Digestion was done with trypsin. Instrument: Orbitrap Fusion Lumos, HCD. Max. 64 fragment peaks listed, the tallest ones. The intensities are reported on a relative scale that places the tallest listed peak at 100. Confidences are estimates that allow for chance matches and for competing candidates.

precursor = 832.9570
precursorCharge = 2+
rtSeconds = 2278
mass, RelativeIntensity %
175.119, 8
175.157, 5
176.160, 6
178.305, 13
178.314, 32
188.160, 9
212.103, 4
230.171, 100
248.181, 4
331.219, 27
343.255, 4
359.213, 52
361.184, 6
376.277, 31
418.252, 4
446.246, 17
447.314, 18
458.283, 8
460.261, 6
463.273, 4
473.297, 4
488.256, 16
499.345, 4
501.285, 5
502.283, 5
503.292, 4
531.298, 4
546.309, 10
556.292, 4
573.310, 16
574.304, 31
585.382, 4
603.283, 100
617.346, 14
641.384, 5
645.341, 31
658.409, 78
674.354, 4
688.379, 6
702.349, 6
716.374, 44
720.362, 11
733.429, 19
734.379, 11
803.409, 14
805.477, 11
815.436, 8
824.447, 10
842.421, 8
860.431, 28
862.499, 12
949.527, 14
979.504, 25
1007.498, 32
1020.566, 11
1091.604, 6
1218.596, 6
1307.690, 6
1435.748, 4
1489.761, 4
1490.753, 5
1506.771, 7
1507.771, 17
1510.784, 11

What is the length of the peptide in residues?
The peptide has 12 residues.

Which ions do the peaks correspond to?
376.28 (y1) | 447.31 (y2) | 658.41 (y4) | 805.48 (y5) | 862.50 (y6) | 949.53 (y7) | 1020.57 (y8) | 1091.60 (y9) | 546.31 (y9^2) | 359.21 (b1) | 446.25 (b2) | 574.30 (b3) | 645.34 (b4) | 716.37 (b5) | 803.41 (b6) | 860.43 (b7) | 1007.50 (b8) | 1218.60 (b10) | 641.38 (y4-17) | 556.29 (b3-18) | 842.42 (b7-18) | 331.22 (a1) | 418.25 (a2) | 617.35 (a4) | 688.38 (a5) | 979.50 (a8) | 824.45 (parent-17^2) | 212.10 (PN internal) | 230.17 (tag ion)

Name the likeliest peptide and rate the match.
{"(+229.16)-ESQAASGFPNAK(+229.16)": 0.99}

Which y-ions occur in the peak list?
y1, y2, y4, y5, y6, y7, y8 and y9.

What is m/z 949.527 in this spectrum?
m/z 949.527 is due to y7, that is, the last 7 residues (SGFPNAK), charge 1+.